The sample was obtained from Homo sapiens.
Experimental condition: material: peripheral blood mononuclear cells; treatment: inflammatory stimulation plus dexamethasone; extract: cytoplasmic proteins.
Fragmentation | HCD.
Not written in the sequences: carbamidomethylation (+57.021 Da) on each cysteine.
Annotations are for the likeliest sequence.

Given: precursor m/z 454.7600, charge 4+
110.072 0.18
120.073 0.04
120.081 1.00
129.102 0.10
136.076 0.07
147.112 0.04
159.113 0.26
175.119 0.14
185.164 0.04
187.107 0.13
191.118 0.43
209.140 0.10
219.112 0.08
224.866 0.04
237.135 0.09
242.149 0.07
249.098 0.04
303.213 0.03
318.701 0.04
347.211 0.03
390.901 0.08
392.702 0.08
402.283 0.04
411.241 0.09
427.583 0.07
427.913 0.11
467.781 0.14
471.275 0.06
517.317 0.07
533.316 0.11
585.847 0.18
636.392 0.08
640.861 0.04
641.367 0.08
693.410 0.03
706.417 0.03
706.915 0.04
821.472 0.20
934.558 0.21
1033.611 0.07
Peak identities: 175.119 y1, 303.213 y2, 402.283 y3, 636.392 y5, 318.701 y5 2+, 693.410 y6, 347.211 y6 2+, 821.472 y8, 411.241 y8 2+, 934.558 y9, 467.781 y9 2+, 517.317 y10 2+, 585.847 y11 2+, 390.901 y11 3+, 706.417 y13 2+, 471.275 y13 3+, 533.316 y15 3+, 219.112 b2, 641.367 y12-NH3 2+, 191.118 a2, 159.113 int SV-CO, 187.107 int SV, 209.140 int HV-CO, 237.135 int HV, 242.149 int LQ, 110.072 immonium H, 120.081 immonium F, 706.915 y13 2+ isotope
Candidate: AFSVLQHVLGAGPHVKR
Certainty: probable
Mods: none
Monoisotopic mass: 1815.0268 Da
Matched intensity: 85%
Bond coverage: 11 of 16
From protein: Cytochrome b-c1 complex subunit 2, mitochondrial (UQCRC2, P22695)
Neutral mass: 1815.011 Da
Stretches of unproven order: A1-F2, S3-V4, L5-Q6, G10-A11, P13-H14